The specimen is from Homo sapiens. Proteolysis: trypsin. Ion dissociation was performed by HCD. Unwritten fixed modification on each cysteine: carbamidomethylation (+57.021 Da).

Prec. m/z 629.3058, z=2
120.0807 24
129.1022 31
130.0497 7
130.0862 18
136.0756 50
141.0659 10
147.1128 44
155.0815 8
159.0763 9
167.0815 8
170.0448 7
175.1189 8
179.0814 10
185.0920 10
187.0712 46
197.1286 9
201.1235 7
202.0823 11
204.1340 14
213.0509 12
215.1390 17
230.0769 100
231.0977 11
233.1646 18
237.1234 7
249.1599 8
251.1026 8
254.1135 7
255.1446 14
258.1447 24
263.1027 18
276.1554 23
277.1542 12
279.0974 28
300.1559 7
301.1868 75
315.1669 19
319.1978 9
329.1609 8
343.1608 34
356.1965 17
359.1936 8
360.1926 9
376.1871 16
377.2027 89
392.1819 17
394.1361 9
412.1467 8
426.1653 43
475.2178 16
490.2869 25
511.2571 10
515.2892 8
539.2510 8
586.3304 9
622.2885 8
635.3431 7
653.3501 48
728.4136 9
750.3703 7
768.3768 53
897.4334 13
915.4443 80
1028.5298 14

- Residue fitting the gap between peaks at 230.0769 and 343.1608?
  Difference 113.0839, in line with leucine or isoleucine (L/I) (residue mass 113.0841).

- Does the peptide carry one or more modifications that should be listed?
  Reportable modification: yes; carbamylation on the N-terminus.

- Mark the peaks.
  120.08  imm F
129.10  y1-H2O
130.09  y1-NH3
136.08  imm Y
147.11  y1
197.13  LT-H2O internal
202.08  a2
215.14  LT internal
230.08  b2
231.10  TE internal
249.16  YL-CO internal
251.10  DY-CO internal
258.14  y2-H2O
263.10  FD internal
276.16  y2
277.15  YL internal
279.10  DY internal
315.17  a3
343.16  b3
359.19  y3-H2O
376.19  LFD internal
377.20  y3
392.18  DYL internal
426.17  FDY internal
490.29  y4
539.25  LFDY internal
635.34  y5-H2O
653.35  y5
750.37  y6-H2O
768.38  y6
897.43  y7-H2O
915.44  y7
1028.53  y8

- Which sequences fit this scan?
  (+43.01)-GELFDYLTEK
Probability: 0.99

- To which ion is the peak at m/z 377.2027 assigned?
  m/z: 377.2027 | Ion: y3 | Description: the last 3 residues (TEK), charge 1+

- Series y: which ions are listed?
  y1, y2, y3, y4, y5, y6, y7 and y8.

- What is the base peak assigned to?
  m/z 230.0769 is identified as b2, representing the first 2 residues (GE), charge 1+.